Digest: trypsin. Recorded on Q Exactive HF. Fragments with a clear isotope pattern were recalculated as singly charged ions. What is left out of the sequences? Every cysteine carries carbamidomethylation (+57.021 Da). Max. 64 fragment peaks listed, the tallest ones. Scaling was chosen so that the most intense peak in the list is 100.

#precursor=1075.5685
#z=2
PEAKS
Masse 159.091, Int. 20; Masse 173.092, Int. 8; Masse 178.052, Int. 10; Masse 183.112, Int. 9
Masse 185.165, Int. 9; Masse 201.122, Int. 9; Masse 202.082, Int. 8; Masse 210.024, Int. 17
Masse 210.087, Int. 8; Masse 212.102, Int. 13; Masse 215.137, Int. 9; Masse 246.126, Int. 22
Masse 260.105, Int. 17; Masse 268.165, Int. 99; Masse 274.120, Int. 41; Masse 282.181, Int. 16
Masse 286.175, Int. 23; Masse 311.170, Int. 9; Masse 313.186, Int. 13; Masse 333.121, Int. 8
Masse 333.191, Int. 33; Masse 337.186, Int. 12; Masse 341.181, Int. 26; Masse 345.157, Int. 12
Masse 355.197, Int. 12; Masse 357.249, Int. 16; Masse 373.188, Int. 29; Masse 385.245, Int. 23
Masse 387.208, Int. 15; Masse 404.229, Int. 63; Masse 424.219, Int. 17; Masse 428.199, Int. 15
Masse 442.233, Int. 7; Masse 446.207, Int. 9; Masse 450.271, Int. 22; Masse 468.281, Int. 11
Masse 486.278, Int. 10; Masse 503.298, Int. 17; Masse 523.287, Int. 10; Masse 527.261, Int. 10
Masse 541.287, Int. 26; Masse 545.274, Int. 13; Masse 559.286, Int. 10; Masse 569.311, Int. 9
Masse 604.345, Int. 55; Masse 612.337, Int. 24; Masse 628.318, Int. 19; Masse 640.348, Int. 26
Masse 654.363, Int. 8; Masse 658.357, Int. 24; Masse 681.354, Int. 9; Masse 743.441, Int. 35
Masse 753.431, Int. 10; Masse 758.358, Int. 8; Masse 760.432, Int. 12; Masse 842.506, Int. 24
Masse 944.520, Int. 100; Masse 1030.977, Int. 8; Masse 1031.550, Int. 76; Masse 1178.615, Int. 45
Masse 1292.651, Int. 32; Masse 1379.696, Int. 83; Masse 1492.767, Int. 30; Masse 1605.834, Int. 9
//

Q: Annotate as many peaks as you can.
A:
| m/z | ion |
|---|---|
| 159.091 | immonium W |
| 173.092 | b2 |
| 183.112 | internal-IS-H2O |
| 201.122 | internal-IS |
| 202.082 | internal-SN |
| 215.137 | internal-TL |
| 246.126 | internal-CL-CO |
| 260.105 | internal-VC |
| 268.165 | b3-H2O |
| 274.120 | internal-CL |
| 286.175 | b3 |
| 333.191 | y2 |
| 341.181 | internal-PSGV |
| 357.249 | a4 |
| 373.188 | internal-LVC |
| 385.245 | b4 |
| 387.208 | internal-CLI |
| 404.229 | y3 |
| 503.298 | y4 |
| 527.261 | b5-H2O |
| 545.274 | b5 |
| 604.345 | y5 |
| 640.348 | b6-H2O |
| 658.357 | b6 |
| 681.354 | y13-H2O++ |
| 753.431 | b7-H2O |
| 760.432 | y7 |
| 944.520 | y9 |
| 1031.550 | y10 |
| 1178.615 | y11 |
| 1292.651 | y12 |
| 1379.696 | y13 |
| 1492.767 | y14 |

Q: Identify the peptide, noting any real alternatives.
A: ATLVCLISNFSPSGVTVAWK
Assignment confidence: 0.99
Runners-up: none close

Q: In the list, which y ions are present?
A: y2, y3, y4, y5, y7, y9, y10, y11, y12, y13 and y14.